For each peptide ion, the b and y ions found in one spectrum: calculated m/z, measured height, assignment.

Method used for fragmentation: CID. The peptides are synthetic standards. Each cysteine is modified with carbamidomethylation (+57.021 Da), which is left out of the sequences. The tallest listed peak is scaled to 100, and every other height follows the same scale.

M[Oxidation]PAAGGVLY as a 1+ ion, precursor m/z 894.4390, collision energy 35
  MZ:295.165 ab:2 id:y2
  MZ:316.133 ab:3 id:b3
  MZ:387.170 ab:11 id:b4
  MZ:444.191 ab:5 id:b5
  MZ:451.255 ab:2 id:y4
  MZ:501.213 ab:11 id:b6
  MZ:508.277 ab:9 id:y5
  MZ:579.314 ab:13 id:y6
  MZ:600.281 ab:88 id:b7
  MZ:650.351 ab:11 id:y7
  MZ:713.365 ab:100 id:b8
  MZ:747.404 ab:2 id:y8

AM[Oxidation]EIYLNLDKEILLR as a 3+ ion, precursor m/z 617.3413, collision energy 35
  MZ:219.080 ab:4 id:b2
  MZ:348.122 ab:4 id:b3
  MZ:386.258 ab:2 id:y6++
  MZ:401.287 ab:3 id:y3
  MZ:461.206 ab:4 id:b4
  MZ:500.314 ab:1 id:y8++
  MZ:514.371 ab:2 id:y4
  MZ:557.335 ab:4 id:y9++
  MZ:643.414 ab:2 id:y5
  MZ:668.826 ab:1 id:b11++
  MZ:695.409 ab:30 id:y11++
  MZ:751.951 ab:24 id:y12++
  MZ:816.472 ab:100 id:y13++
  MZ:889.990 ab:1 id:y14++

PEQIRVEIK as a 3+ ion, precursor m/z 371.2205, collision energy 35
  MZ:147.113 ab:13 id:y1
  MZ:227.103 ab:14 id:b2
  MZ:244.658 ab:1 id:y4++
  MZ:260.197 ab:54 id:y2
  MZ:312.677 ab:6 id:b5++
  MZ:322.708 ab:3 id:y5++
  MZ:355.161 ab:9 id:b3
  MZ:362.211 ab:20 id:b6++
  MZ:379.250 ab:4 id:y6++
  MZ:389.239 ab:3 id:y3
  MZ:426.732 ab:100 id:b7++
  MZ:443.279 ab:34 id:y7++
  MZ:468.245 ab:2 id:b4
  MZ:483.274 ab:17 id:b8++
  MZ:488.308 ab:2 id:y4
  MZ:507.801 ab:67 id:y8++
  MZ:624.346 ab:2 id:b5
  MZ:723.415 ab:1 id:b6
  MZ:757.493 ab:2 id:y6
  MZ:852.457 ab:8 id:b7

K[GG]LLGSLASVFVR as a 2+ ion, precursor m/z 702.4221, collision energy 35
  MZ:274.187 ab:3 id:y2
  MZ:339.700 ab:3 id:y6++
  MZ:356.229 ab:31 id:b2
  MZ:363.729 ab:1 id:b6++
  MZ:396.242 ab:1 id:y7++
  MZ:399.248 ab:1 id:b7++
  MZ:421.256 ab:25 id:y3
  MZ:442.764 ab:5 id:b8++
  MZ:468.269 ab:2 id:y9++
  MZ:469.313 ab:64 id:b3
  MZ:520.324 ab:13 id:y4
  MZ:524.811 ab:2 id:y10++
  MZ:526.335 ab:11 id:b4
  MZ:581.353 ab:12 id:y11++
  MZ:607.356 ab:31 id:y5
  MZ:613.367 ab:14 id:b5
  MZ:615.366 ab:5 id:b11++
  MZ:678.393 ab:33 id:y6
  MZ:726.451 ab:13 id:b6
  MZ:791.477 ab:21 id:y7
  MZ:797.488 ab:17 id:b7
  MZ:878.509 ab:17 id:y8
  MZ:884.520 ab:7 id:b8
  MZ:935.531 ab:100 id:y9
  MZ:983.588 ab:17 id:b9
  MZ:1048.615 ab:92 id:y10
  MZ:1130.657 ab:5 id:b10
  MZ:1161.699 ab:5 id:y11
  MZ:1229.725 ab:9 id:b11

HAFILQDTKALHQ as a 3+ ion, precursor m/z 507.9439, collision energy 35
  MZ:147.076 ab:6 id:y1
  MZ:199.113 ab:1 id:y3++
  MZ:209.103 ab:11 id:b2
  MZ:234.632 ab:1 id:y4++
  MZ:284.135 ab:7 id:y2
  MZ:291.674 ab:3 id:b5++
  MZ:349.203 ab:32 id:y6++
  MZ:355.703 ab:3 id:b6++
  MZ:356.172 ab:6 id:b3
  MZ:397.219 ab:5 id:y3
  MZ:406.717 ab:4 id:y7++
  MZ:413.216 ab:2 id:b7++
  MZ:463.740 ab:8 id:b8++
  MZ:468.257 ab:16 id:y4
  MZ:469.256 ab:23 id:b4
  MZ:470.746 ab:21 id:y8++
  MZ:527.788 ab:9 id:b9++
  MZ:563.306 ab:4 id:b10++
  MZ:582.340 ab:17 id:b5
  MZ:583.830 ab:12 id:y10++
  MZ:596.352 ab:11 id:y5
  MZ:619.848 ab:17 id:b11++
  MZ:657.364 ab:51 id:y11++
  MZ:688.378 ab:100 id:b12++
  MZ:692.883 ab:17 id:y12++
  MZ:697.399 ab:20 id:y6
  MZ:710.398 ab:6 id:b6
  MZ:812.426 ab:9 id:y7
  MZ:825.425 ab:17 id:b7
  MZ:926.473 ab:3 id:b8
  MZ:940.485 ab:1 id:y8
  MZ:1054.568 ab:1 id:b9
  MZ:1238.689 ab:2 id:b11

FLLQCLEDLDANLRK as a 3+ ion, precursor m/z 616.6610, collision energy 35
  MZ:261.160 ab:34 id:b2
  MZ:301.193 ab:3 id:y5++
  MZ:303.214 ab:1 id:y2
  MZ:358.706 ab:10 id:y6++
  MZ:374.244 ab:15 id:b3
  MZ:415.248 ab:10 id:y7++
  MZ:416.298 ab:4 id:y3
  MZ:472.762 ab:12 id:y8++
  MZ:502.302 ab:15 id:b4
  MZ:530.341 ab:40 id:y4
  MZ:537.283 ab:12 id:y9++
  MZ:593.825 ab:11 id:y10++
  MZ:601.378 ab:39 id:y5
  MZ:662.333 ab:7 id:b5
  MZ:673.840 ab:28 id:y11++
  MZ:716.405 ab:44 id:y6
  MZ:737.870 ab:34 id:y12++
  MZ:775.417 ab:10 id:b6
  MZ:794.412 ab:100 id:y13++
  MZ:829.489 ab:6 id:y7
  MZ:851.435 ab:12 id:b14++
  MZ:904.460 ab:7 id:b7
  MZ:944.516 ab:6 id:y8
  MZ:1019.487 ab:23 id:b8
  MZ:1073.559 ab:2 id:y9
  MZ:1247.598 ab:2 id:b10
  MZ:1318.635 ab:1 id:b11

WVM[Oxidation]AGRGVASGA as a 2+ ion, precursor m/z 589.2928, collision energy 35
  MZ:234.108 ab:20 id:y3
  MZ:286.155 ab:24 id:b2
  MZ:305.146 ab:23 id:y4
  MZ:309.172 ab:1 id:y7++
  MZ:337.683 ab:2 id:y8++
  MZ:359.179 ab:33 id:b6++
  MZ:373.201 ab:7 id:y9++
  MZ:387.689 ab:7 id:b7++
  MZ:404.214 ab:2 id:y5
  MZ:433.190 ab:35 id:b3
  MZ:437.224 ab:25 id:b8++
  MZ:446.719 ab:19 id:y10++
  MZ:461.235 ab:10 id:y6
  MZ:472.742 ab:84 id:b9++
  MZ:496.253 ab:11 id:y11++
  MZ:504.228 ab:13 id:b4
  MZ:516.258 ab:63 id:b10++
  MZ:544.769 ab:41 id:b11++
  MZ:561.249 ab:9 id:b5
  MZ:617.337 ab:3 id:y7
  MZ:674.358 ab:27 id:y8
  MZ:717.350 ab:12 id:b6
  MZ:745.395 ab:46 id:y9
  MZ:774.372 ab:1 id:b7
  MZ:873.440 ab:82 id:b8
  MZ:892.431 ab:100 id:y10
  MZ:944.477 ab:51 id:b9
  MZ:991.499 ab:4 id:y11
  MZ:1031.509 ab:4 id:b10